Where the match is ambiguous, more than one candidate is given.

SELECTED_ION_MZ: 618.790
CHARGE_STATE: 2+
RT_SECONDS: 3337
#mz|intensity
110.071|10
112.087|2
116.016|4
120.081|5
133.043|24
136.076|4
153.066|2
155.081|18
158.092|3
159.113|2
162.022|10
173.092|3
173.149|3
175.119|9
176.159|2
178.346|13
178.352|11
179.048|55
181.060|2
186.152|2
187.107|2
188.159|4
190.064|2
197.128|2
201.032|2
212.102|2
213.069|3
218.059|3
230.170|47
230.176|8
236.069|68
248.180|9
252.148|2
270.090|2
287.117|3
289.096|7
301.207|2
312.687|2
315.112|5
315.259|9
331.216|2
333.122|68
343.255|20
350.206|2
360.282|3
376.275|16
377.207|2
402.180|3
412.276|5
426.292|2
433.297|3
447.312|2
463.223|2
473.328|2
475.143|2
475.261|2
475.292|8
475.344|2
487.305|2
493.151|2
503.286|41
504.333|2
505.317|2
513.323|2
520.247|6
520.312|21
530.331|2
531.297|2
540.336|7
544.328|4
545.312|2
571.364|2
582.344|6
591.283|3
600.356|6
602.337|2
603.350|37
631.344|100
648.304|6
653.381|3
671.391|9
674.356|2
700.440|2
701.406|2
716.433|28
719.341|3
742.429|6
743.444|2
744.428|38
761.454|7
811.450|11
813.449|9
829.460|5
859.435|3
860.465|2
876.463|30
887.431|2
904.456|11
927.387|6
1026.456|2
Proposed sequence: [TMT6plex]-LC[Carbamidomethyl]QLC[Carbamidomethyl]PGC[Carbamidomethyl]
Confidence in the match: 0.99
Could also be: n/a
Modified residues: a TMT 6/10/11-plex tag on the N-terminus, carbamidomethylation on C2, carbamidomethylation on C5 and carbamidomethylation on C8; Calculated monoisotopic mass: 1235.5664 Da; Intensity explained: 66%; Cleavage: one end was not made by the enzyme; Stretches of unproven order: none
Fragment ions: 133.043 (imm C(cam)) | 155.081 (int(PG)) | 179.048 (y1+) | 218.059 (y2-H2O+) | 230.170 (intact tag) | 236.069 (y2+) | 289.096 (int(C[Carbamidomethyl]Q)) | 315.112 (y3-H2O+) | 315.259 (a1+) | 333.122 (y3+) | 343.255 (b1+) | 402.180 (int(C[Carbamidomethyl]QL)) | 475.143 (y4-H2O+) | 475.292 (a2+) | 493.151 (y4+) | 503.286 (b2+) | 603.350 (a3+) | 631.344 (b3+) | 716.433 (a4+) | 744.428 (b4+) | 876.463 (a5+) | 887.431 (b5-NH3+) | 904.456 (b5+)

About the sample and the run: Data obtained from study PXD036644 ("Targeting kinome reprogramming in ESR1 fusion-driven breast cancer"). Species listed for the study: Homo sapiens and Mus musculus. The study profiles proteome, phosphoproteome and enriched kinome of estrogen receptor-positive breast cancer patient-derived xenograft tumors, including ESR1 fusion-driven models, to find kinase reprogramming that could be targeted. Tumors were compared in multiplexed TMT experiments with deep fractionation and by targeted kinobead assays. Sample conditions: material: patient-derived xenograft tumor; clinical group: ER-positive breast cancer; fraction: 04. Digestion was done with trypsin. Peptides were fragmented with HCD and the spectra were recorded on LTQ Orbitrap.